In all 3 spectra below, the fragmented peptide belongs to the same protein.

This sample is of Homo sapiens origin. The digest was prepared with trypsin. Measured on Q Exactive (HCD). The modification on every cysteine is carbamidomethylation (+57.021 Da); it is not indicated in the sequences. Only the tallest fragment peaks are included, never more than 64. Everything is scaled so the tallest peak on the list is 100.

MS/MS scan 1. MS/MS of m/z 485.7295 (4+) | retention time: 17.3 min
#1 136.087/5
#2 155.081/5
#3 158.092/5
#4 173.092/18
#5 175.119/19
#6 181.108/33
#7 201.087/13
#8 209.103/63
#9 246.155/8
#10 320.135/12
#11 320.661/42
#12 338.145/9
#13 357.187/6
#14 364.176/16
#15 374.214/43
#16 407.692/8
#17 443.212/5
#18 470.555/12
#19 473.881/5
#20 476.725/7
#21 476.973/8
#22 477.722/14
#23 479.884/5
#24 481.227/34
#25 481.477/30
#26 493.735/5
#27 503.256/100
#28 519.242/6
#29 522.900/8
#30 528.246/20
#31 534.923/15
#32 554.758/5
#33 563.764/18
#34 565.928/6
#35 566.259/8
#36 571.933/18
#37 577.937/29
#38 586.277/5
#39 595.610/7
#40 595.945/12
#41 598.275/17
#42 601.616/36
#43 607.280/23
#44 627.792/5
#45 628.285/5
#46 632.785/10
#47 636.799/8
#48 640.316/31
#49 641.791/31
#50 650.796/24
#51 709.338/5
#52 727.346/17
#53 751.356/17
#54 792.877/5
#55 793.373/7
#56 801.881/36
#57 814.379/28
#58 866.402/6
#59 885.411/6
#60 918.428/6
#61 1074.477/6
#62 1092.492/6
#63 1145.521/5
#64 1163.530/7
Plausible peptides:
1. HAETSSRGQTASSHEQAR, 0.99
Interpreted peaks:
#1 136.087/5 = unknown
#2 155.081/5 = TA-H2O internal
#3 158.092/5 = y1-NH3
#4 173.092/18 = TA internal
#5 175.119/19 = y1
#6 181.108/33 = a2
#7 201.087/13 = AE internal
#8 209.103/63 = b2
#9 246.155/8 = y2
#10 320.135/12 = b3-H2O
#11 320.661/42 = y5++
#12 338.145/9 = b3
#13 357.187/6 = y3-NH3
#14 364.176/16 = y6++
#15 374.214/43 = y3
#16 407.692/8 = y7++
#17 443.212/5 = y8++
#18 470.555/12 = unknown
#19 473.881/5 = unknown
#20 476.725/7 = unknown
#21 476.973/8 = unknown
#22 477.722/14 = b9++
#23 479.884/5 = b14+++
#24 481.227/34 = prec-H2O++++
#25 481.477/30 = prec-NH3++++
#26 493.735/5 = y9++
#27 503.256/100 = y4
#28 519.242/6 = b10-H2O++
#29 522.900/8 = b15+++
#30 528.246/20 = b10++
#31 534.923/15 = y15+++
#32 554.758/5 = b11-H2O++
#33 563.764/18 = b11++
#34 565.928/6 = unknown
#35 566.259/8 = unknown
#36 571.933/18 = unknown
#37 577.937/29 = y16+++
#38 586.277/5 = y11++
#39 595.610/7 = unknown
#40 595.945/12 = unknown
#41 598.275/17 = b12-H2O++
#42 601.616/36 = y17+++
#43 607.280/23 = b12++
#44 627.792/5 = unknown
#45 628.285/5 = unknown
#46 632.785/10 = unknown
#47 636.799/8 = unknown
#48 640.316/31 = y5
#49 641.791/31 = b13-H2O++
#50 650.796/24 = b13++
#51 709.338/5 = y6-H2O
#52 727.346/17 = y6
#53 751.356/17 = y14++
#54 792.877/5 = y15-H2O++
#55 793.373/7 = y15-NH3++
#56 801.881/36 = y15++
#57 814.379/28 = y7
#58 866.402/6 = y16++
#59 885.411/6 = y8
#60 918.428/6 = unknown
#61 1074.477/6 = unknown
#62 1092.492/6 = unknown
#63 1145.521/5 = unknown
#64 1163.530/7 = unknown

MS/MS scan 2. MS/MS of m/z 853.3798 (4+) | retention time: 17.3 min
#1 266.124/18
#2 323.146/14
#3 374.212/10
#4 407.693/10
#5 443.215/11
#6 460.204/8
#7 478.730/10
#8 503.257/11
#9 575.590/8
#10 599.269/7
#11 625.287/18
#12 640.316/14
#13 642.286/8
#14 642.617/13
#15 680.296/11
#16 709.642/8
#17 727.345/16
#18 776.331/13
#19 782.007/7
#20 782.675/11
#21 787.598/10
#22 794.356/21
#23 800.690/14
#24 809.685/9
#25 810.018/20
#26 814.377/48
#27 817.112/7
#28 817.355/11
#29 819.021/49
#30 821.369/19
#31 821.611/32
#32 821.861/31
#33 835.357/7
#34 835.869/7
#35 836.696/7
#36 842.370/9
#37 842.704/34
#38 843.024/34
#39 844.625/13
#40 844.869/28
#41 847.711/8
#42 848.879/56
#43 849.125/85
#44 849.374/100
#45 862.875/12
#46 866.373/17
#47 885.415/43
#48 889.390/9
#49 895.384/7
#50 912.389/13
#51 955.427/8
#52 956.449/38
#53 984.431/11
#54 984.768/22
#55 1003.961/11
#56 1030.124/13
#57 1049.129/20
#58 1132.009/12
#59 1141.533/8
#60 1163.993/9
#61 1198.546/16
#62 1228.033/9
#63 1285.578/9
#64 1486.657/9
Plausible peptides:
1. AGHGHSAESSRQSGTHHAENSSGGQAASSHEQAR, 0.99
Interpreted peaks:
#1 266.124/18 = b3
#2 323.146/14 = b4
#3 374.212/10 = y3
#4 407.693/10 = y7++
#5 443.215/11 = y8++
#6 460.204/8 = b5
#7 478.730/10 = y9++
#8 503.257/11 = y4
#9 575.590/8 = b17+++
#10 599.269/7 = b18+++
#11 625.287/18 = unknown
#12 640.316/14 = y5
#13 642.286/8 = b19+++
#14 642.617/13 = b19+++ isotope
#15 680.296/11 = b20+++
#16 709.642/8 = unknown
#17 727.345/16 = y6
#18 776.331/13 = b24+++
#19 782.007/7 = unknown
#20 782.675/11 = unknown
#21 787.598/10 = unknown
#22 794.356/21 = b16++
#23 800.690/14 = unknown
#24 809.685/9 = unknown
#25 810.018/20 = unknown
#26 814.377/48 = y7
#27 817.112/7 = unknown
#28 817.355/11 = unknown
#29 819.021/49 = b25+++
#30 821.369/19 = unknown
#31 821.611/32 = unknown
#32 821.861/31 = unknown
#33 835.357/7 = y17-NH3++
#34 835.869/7 = unknown
#35 836.696/7 = unknown
#36 842.370/9 = unknown
#37 842.704/34 = b26+++
#38 843.024/34 = unknown
#39 844.625/13 = unknown
#40 844.869/28 = unknown
#41 847.711/8 = unknown
#42 848.879/56 = prec-H2O++++
#43 849.125/85 = prec-NH3++++
#44 849.374/100 = prec-NH3++++ isotope
#45 862.875/12 = b17++
#46 866.373/17 = b27+++
#47 885.415/43 = y8
#48 889.390/9 = b18-H2O++
#49 895.384/7 = b28+++
#50 912.389/13 = y18++
#51 955.427/8 = y28+++
#52 956.449/38 = y9
#53 984.431/11 = y29+++
#54 984.768/22 = y29+++ isotope
#55 1003.961/11 = unknown
#56 1030.124/13 = y30+++
#57 1049.129/20 = y31+++
#58 1132.009/12 = unknown
#59 1141.533/8 = y11
#60 1163.993/9 = b24++
#61 1198.546/16 = y12
#62 1228.033/9 = b25++
#63 1285.578/9 = y13
#64 1486.657/9 = y15

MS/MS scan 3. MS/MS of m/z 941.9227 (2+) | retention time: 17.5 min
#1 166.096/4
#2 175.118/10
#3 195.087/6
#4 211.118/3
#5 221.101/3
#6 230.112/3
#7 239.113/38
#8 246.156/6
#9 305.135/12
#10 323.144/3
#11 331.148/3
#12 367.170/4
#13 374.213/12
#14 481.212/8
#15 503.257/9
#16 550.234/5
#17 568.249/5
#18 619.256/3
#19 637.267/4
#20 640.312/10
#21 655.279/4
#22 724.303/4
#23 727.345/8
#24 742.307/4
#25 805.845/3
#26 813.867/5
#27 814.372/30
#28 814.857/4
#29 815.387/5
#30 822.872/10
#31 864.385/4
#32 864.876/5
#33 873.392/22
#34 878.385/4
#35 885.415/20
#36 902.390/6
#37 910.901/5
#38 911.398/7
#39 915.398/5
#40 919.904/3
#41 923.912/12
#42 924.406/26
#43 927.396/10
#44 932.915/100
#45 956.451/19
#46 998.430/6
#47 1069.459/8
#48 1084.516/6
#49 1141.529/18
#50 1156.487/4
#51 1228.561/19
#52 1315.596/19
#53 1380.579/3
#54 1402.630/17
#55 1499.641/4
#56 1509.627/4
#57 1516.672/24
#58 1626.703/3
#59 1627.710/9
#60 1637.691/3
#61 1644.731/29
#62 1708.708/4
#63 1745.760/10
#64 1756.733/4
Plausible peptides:
1. HTQNSSSGQAASSHEQAR, 0.99
Interpreted peaks:
#1 166.096/4 = unknown
#2 175.118/10 = y1
#3 195.087/6 = unknown
#4 211.118/3 = a2
#5 221.101/3 = b2-H2O
#6 230.112/3 = TQ internal
#7 239.113/38 = b2
#8 246.156/6 = y2
#9 305.135/12 = unknown
#10 323.144/3 = unknown
#11 331.148/3 = unknown
#12 367.170/4 = b3
#13 374.213/12 = y3
#14 481.212/8 = b4
#15 503.257/9 = y4
#16 550.234/5 = b5-H2O
#17 568.249/5 = b5
#18 619.256/3 = unknown
#19 637.267/4 = b6-H2O
#20 640.312/10 = y5
#21 655.279/4 = b6
#22 724.303/4 = b7-H2O
#23 727.345/8 = y6
#24 742.307/4 = b7
#25 805.845/3 = unknown
#26 813.867/5 = y16-H2O++
#27 814.372/30 = y7
#28 814.857/4 = unknown
#29 815.387/5 = unknown
#30 822.872/10 = y16++
#31 864.385/4 = y17-H2O++
#32 864.876/5 = y17-NH3++
#33 873.392/22 = y17++
#34 878.385/4 = unknown
#35 885.415/20 = y8
#36 902.390/6 = unknown
#37 910.901/5 = unknown
#38 911.398/7 = unknown
#39 915.398/5 = unknown
#40 919.904/3 = unknown
#41 923.912/12 = unknown
#42 924.406/26 = unknown
#43 927.396/10 = b9
#44 932.915/100 = prec-H2O++
#45 956.451/19 = y9
#46 998.430/6 = b10
#47 1069.459/8 = b11
#48 1084.516/6 = y10
#49 1141.529/18 = y11
#50 1156.487/4 = b12
#51 1228.561/19 = y12
#52 1315.596/19 = y13
#53 1380.579/3 = b14
#54 1402.630/17 = y14
#55 1499.641/4 = y15-NH3
#56 1509.627/4 = b15
#57 1516.672/24 = y15
#58 1626.703/3 = y16-H2O
#59 1627.710/9 = y16-NH3
#60 1637.691/3 = b16
#61 1644.731/29 = y16
#62 1708.708/4 = b17
#63 1745.760/10 = y17
#64 1756.733/4 = unknown

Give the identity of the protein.
Filaggrin (FLG, P20930).